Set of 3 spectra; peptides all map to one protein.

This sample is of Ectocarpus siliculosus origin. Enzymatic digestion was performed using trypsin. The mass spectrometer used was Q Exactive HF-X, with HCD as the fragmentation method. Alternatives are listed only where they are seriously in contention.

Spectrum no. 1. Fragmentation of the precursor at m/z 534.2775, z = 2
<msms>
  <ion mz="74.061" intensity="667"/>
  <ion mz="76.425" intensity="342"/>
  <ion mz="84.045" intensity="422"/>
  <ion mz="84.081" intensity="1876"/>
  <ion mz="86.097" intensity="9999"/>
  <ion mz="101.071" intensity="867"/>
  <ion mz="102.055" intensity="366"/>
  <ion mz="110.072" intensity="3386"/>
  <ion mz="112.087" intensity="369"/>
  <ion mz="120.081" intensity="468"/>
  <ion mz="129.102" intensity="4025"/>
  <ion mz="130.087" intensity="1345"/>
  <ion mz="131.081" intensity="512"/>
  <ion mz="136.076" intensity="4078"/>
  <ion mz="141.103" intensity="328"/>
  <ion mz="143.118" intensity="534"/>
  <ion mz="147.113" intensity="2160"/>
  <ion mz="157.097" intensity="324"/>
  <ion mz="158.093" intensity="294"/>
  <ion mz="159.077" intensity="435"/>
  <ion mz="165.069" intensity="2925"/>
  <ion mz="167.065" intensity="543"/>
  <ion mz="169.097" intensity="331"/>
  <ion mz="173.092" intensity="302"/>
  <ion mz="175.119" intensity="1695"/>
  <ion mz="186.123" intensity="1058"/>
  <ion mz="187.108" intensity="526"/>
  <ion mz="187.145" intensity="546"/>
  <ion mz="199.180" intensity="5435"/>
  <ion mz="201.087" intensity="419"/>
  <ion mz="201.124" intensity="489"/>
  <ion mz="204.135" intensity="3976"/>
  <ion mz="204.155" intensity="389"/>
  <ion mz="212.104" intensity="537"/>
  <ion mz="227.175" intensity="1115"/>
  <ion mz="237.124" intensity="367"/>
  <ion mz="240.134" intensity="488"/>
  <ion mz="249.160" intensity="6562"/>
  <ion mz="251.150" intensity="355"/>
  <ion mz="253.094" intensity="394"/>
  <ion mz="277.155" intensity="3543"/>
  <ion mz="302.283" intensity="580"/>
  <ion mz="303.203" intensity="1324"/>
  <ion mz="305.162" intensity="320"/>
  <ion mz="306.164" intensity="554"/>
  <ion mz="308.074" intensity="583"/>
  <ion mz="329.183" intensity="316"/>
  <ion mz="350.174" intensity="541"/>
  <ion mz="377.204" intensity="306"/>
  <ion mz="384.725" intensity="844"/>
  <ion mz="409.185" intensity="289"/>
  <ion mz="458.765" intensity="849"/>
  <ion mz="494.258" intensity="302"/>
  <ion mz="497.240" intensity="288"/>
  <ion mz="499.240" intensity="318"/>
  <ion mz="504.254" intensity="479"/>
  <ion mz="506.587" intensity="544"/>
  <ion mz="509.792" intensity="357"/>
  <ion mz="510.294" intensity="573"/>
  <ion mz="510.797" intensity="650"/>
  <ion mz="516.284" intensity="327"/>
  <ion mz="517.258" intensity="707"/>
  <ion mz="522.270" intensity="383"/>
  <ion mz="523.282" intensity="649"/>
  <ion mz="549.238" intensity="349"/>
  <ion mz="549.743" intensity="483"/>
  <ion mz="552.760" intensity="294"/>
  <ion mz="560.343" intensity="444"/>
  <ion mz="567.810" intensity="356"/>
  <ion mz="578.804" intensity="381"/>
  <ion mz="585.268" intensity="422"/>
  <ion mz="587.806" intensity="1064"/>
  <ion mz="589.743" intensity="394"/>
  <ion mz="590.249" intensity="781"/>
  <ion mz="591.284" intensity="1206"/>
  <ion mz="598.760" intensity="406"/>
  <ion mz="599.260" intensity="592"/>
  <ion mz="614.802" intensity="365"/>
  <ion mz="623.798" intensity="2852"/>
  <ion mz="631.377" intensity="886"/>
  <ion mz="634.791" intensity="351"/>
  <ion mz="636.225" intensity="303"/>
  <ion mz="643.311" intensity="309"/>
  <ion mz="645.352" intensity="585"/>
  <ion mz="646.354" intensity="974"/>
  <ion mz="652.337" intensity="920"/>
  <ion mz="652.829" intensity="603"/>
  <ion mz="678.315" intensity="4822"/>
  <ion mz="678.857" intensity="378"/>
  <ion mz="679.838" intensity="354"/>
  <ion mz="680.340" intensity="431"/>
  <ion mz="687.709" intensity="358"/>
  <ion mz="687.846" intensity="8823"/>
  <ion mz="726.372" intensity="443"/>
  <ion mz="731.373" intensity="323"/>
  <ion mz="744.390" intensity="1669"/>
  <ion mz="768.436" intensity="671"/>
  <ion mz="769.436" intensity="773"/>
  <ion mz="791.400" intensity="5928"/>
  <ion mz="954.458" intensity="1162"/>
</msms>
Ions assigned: 86.097 = imm L/I, 249.160 = a2, 791.400 = y8, 678.315 = y7, 136.076 = imm Y, 277.155 = b2, 175.119 = y1, 591.284 = y6, 954.458 = y9, 504.254 = y5, 112.087 = imm R-NH3, 158.093 = y1-NH3
Candidate peptides:
#1 IYISSNSGAR | 99%

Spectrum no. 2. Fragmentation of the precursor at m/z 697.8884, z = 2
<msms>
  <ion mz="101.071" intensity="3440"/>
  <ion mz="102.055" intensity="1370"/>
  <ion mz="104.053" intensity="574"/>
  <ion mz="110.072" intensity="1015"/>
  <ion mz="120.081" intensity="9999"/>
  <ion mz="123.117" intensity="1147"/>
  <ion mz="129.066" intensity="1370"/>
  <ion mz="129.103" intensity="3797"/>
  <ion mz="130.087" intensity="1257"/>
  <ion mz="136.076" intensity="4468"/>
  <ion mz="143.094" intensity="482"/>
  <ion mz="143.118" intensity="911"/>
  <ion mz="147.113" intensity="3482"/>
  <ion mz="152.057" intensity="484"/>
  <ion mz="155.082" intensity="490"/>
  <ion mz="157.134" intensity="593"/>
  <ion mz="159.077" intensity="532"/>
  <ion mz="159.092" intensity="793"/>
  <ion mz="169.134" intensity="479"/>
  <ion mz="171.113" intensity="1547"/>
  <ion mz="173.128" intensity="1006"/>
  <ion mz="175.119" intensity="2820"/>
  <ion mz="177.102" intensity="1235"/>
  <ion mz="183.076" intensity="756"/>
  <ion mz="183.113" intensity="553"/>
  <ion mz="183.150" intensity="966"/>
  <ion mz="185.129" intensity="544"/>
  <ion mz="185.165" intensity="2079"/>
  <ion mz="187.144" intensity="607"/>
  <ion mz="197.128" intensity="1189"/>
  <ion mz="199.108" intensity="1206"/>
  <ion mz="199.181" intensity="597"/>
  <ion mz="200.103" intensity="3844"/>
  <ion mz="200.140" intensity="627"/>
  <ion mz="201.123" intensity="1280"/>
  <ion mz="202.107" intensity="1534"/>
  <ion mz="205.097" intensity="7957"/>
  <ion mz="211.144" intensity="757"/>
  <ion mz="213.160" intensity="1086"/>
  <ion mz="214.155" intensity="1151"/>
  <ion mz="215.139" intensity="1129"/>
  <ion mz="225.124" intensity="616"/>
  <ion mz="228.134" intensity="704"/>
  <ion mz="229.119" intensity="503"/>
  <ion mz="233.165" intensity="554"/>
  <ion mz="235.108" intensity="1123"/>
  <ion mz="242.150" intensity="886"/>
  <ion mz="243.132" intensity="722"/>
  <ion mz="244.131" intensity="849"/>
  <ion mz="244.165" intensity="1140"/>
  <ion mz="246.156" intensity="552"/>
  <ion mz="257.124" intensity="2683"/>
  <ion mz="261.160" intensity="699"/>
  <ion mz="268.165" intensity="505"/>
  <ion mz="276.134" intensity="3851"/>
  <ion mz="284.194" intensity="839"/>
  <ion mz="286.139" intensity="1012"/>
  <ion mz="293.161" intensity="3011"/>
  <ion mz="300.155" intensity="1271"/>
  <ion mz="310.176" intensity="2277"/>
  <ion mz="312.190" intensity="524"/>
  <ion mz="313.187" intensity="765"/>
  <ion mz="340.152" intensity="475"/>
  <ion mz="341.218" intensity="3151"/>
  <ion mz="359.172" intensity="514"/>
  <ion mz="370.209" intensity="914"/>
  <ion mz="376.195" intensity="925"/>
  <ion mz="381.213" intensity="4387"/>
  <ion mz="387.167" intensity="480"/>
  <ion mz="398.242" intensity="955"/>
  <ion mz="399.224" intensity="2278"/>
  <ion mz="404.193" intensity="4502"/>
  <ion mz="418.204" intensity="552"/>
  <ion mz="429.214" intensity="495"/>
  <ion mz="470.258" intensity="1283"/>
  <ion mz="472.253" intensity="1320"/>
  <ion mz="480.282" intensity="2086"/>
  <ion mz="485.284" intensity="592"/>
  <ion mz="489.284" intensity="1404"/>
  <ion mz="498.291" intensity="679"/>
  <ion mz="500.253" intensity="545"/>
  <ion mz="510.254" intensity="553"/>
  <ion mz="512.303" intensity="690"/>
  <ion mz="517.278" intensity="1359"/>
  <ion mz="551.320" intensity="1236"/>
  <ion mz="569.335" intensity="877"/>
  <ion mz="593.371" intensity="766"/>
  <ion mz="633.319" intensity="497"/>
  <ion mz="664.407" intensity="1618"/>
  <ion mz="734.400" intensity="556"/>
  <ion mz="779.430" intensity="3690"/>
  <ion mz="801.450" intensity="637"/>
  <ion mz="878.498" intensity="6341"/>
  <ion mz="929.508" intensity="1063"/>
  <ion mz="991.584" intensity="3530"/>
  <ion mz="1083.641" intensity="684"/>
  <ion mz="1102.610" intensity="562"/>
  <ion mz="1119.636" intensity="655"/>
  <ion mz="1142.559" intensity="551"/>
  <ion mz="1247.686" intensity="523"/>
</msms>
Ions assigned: 120.081 = imm F, 205.097 = b2, 878.498 = y8, 404.193 = b4, 136.076 = imm Y, 381.213 = y3, 276.134 = b3, 200.103 = int AQ, 129.103 = y1-H2O, 779.430 = y7, 991.584 = y9, 147.113 = y1, 101.071 = imm Q, 341.218 = int QIV, 257.124 = int GAQ, 399.224 = int IVDA, 310.176 = y2, 480.282 = y4, 185.165 = int IV-CO, 664.407 = y6, 171.113 = int VA, 489.284 = a5, 129.066 = int GA, 517.278 = b5, 300.155 = int DAL, 130.087 = y1-NH3, 551.320 = y10-H2O^2+, 177.102 = a2, 214.155 = int QI-CO, 235.108 = int AY, 213.160 = int IV, 286.139 = int VDA, 370.209 = int GAQI, 143.118 = int VA-CO, 242.150 = int QI, 593.371 = y5, 313.187 = int AQI, 1119.636 = y10, 157.134 = int AL-CO, 1102.610 = y10-NH3, 500.253 = b5-NH3, 185.129 = int AL, 387.167 = b4-NH3
Candidate peptides:
#1 FGAQIVDALVAYK | 99%

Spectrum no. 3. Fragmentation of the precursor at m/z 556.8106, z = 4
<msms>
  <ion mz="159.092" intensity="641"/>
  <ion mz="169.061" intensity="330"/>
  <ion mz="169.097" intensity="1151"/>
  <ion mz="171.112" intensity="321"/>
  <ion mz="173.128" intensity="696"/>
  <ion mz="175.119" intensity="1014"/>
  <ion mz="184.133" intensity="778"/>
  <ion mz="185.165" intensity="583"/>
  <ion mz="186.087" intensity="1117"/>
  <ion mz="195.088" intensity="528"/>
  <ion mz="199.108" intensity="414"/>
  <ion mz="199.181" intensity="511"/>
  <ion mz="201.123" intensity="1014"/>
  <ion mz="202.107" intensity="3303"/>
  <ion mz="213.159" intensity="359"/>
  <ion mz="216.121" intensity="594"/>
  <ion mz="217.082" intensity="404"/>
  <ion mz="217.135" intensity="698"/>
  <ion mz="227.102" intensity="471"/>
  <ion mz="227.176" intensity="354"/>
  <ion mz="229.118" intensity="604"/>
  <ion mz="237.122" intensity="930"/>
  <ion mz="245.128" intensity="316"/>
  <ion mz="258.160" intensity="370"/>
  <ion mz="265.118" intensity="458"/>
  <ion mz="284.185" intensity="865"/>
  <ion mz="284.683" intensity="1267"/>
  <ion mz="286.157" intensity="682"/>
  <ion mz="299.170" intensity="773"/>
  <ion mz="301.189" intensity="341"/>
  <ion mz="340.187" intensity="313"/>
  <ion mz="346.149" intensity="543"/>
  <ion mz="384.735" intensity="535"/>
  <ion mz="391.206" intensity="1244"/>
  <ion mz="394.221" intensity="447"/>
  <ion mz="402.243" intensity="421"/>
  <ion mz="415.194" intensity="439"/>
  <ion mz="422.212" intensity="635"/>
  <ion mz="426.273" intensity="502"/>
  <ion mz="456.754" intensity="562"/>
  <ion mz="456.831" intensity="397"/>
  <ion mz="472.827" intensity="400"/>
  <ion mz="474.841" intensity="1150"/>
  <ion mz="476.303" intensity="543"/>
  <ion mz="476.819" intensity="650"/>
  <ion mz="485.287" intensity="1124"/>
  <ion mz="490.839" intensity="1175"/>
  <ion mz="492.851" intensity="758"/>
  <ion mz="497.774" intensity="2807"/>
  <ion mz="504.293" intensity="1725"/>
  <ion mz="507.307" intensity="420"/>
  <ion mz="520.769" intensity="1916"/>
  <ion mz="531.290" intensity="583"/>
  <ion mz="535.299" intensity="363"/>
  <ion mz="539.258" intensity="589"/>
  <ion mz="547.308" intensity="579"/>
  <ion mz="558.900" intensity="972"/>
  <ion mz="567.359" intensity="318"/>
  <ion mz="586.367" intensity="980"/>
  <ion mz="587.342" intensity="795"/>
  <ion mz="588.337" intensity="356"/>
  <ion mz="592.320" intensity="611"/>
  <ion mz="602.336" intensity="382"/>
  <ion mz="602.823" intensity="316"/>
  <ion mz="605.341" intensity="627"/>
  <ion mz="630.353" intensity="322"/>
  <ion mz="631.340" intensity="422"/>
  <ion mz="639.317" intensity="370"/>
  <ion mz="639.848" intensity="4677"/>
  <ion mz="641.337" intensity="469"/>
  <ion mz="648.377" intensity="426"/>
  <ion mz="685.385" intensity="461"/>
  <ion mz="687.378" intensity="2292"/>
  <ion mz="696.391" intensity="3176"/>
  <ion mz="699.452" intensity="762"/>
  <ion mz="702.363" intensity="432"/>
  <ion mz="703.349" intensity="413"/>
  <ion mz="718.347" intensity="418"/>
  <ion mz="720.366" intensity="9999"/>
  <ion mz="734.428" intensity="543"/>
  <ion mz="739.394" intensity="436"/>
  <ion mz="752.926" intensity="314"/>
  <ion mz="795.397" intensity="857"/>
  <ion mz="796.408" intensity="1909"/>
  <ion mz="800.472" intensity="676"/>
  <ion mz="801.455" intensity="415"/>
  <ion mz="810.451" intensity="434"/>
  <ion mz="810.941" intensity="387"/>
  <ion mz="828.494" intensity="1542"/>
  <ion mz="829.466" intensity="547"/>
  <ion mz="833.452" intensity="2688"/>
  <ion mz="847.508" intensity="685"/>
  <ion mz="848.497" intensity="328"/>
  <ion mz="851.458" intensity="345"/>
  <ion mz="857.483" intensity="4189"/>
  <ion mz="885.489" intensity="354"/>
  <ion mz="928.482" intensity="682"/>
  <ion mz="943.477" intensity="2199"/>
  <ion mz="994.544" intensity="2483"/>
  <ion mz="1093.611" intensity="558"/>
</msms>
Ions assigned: 720.366 = b6, 639.848 = y12^2+, 857.483 = y8, 696.391 = y13^2+, 497.774 = y9^2+, 833.452 = b7, 994.544 = y9, 687.378 = y6, 504.293 = b4, 391.206 = b3, 186.087 = int GQ, 175.119 = y1, 201.123 = int DI-CO, 299.170 = int IGQ, 800.472 = y7, 422.212 = int GQVH, 605.341 = b5, 229.118 = int DI, 531.290 = y4, 547.308 = y10^2+, 1093.611 = y10, 195.088 = int HG, 199.181 = int II-CO, 810.451 = y15^2+, 702.363 = b6-H2O, 631.340 = y12-NH3^2+, 402.243 = y3, 703.349 = b6-NH3, 217.082 = int TD, 602.336 = y11-H2O^2+, 227.176 = int II, 630.353 = y5, 171.112 = int IG, 602.823 = y11-NH3^2+, 752.926 = y14^2+
Candidate peptides:
#1 RYALTDIIGQVHGIGVENLR | 99%

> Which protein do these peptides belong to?
Acetyl-CoA carboxylase, partial (ACC, D7FZG6).

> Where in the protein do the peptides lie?
IYISSNSGAR (457-466), RYALTDIIGQVHGIGVENLR (521-540), FGAQIVDALVAYK (805-817).

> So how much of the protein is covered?
4% coverage, from 43 of 1048 residues.